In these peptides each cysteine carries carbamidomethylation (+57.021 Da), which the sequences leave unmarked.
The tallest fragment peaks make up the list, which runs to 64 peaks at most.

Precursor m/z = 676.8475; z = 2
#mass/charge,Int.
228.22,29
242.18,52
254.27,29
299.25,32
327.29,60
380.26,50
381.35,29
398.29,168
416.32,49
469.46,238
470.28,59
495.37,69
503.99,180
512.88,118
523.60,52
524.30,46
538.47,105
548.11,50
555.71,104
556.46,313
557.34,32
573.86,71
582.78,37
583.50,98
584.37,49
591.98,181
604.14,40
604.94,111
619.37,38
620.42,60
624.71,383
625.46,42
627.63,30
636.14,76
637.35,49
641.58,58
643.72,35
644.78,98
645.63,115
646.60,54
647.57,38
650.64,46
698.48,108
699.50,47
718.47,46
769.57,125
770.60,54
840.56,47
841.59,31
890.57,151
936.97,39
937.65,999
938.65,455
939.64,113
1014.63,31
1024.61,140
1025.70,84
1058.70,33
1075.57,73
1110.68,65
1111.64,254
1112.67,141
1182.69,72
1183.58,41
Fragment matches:
| m/z | ion |
|---|---|
| 254.27 | y2 +VK(+8) |
| 698.48 | y6 |
| 840.56 | y8 +AA |
| 937.65 | y9 +P |
| 469.46 | y9²⁺ |
| 1024.61 | y10 +S |
| 512.88 | y10²⁺ |
| 1111.64 | y11 +S |
| 556.46 | y11²⁺ |
| 1182.69 | y12 +A |
| 591.98 | y12²⁺ |
| 641.58 | y13²⁺ +V |
| 242.18 | b3 +AVA |
| 416.32 | b5 +SS |
| 503.99 | y10-H2O²⁺ |
| 398.29 | b5-H2O |
| 495.37 | b6-H2O |
| 769.57 | y7 or b9 |
| 699.50 | y6 M+1 |
| 841.59 | y8 M+1 |
| 938.65 | y9 M+1 |
| 1025.70 | y10 M+1 |
| 1112.67 | y11 M+1 |
| 1183.58 | y12 M+1 |
What it could be:
- AVASSPAANNSEVK(+8) (0.99)
Precursor mass error: -1.4 ppm
Species: Mus musculus

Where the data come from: Source organism: Mus musculus. Digestion of the proteins employed trypsin. Mass spectrometer: LTQ Orbitrap Velos. Fragmentation method: CID. Fragment m/z values are accurate only to about 0.5.